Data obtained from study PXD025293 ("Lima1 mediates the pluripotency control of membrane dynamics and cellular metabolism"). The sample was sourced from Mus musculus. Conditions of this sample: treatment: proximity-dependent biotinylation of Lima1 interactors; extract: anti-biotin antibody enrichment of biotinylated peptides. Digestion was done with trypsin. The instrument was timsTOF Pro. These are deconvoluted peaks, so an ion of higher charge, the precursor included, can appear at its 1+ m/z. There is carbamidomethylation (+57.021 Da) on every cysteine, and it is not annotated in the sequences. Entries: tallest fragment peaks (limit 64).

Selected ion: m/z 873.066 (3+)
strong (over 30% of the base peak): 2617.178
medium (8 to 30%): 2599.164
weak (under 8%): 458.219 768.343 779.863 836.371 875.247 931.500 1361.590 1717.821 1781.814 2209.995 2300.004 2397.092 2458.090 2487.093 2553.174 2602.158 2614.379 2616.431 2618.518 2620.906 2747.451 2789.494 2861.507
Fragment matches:
836.371: y7
458.219: b8^2+
1781.814: b15
2300.004: b20
1717.821: b15-64
2617.178: p
ID: QTGRPEM[Oxidation]VVGWYHSHPGFGCWL, tentative
Measured neutral mass: 2616.176 Da